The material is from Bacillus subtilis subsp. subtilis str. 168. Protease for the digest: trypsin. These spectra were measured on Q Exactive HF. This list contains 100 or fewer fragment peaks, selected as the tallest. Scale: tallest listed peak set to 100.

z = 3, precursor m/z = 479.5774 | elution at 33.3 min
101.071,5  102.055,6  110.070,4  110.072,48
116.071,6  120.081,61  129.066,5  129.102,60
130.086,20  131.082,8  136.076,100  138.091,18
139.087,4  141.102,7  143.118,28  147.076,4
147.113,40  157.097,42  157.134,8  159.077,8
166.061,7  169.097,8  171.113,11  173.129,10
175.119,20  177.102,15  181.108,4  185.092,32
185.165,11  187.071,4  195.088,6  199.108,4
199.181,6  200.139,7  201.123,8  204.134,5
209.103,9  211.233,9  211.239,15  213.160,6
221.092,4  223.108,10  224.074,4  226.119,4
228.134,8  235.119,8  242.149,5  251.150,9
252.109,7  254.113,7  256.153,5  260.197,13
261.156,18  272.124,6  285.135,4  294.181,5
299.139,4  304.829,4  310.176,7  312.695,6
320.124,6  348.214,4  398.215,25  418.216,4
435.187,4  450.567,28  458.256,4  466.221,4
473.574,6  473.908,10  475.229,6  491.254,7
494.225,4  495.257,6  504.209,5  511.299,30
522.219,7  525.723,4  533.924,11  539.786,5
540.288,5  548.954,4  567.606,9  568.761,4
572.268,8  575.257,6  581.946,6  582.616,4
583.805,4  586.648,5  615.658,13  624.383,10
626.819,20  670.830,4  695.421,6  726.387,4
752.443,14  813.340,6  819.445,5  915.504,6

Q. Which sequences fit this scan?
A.
1) SPSSYYGAIIHNK | 99%

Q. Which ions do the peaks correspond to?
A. 101.071 internal GA-CO; 110.072 imm. H; 129.066 internal GA; 129.102 y1-H2O; 130.086 y1-NH3; 131.082 y2^2; 136.076 imm. Y; 147.113 y1; 157.097 a2; 185.092 b2; 221.092 internal YG; 242.149 internal GAI; 251.150 internal IH; 252.109 internal HN; 254.113 b3-H2O; 256.153 y4^2; 261.156 y2; 272.124 b3; 312.695 y5^2; 348.214 y6^2; 398.215 y3; 418.216 y11^3; 435.187 internal PSSY; 450.567 y12^3; 458.256 y8^2; 473.574 prec-H2O^3; 494.225 a5; 504.209 b5-H2O; 511.299 y4; 522.219 b5; 539.786 y9^2; 540.288 y9^2 isotope; 624.383 y5; 626.819 y11^2; 695.421 y6; 752.443 y7; 813.340 b8; 915.504 y8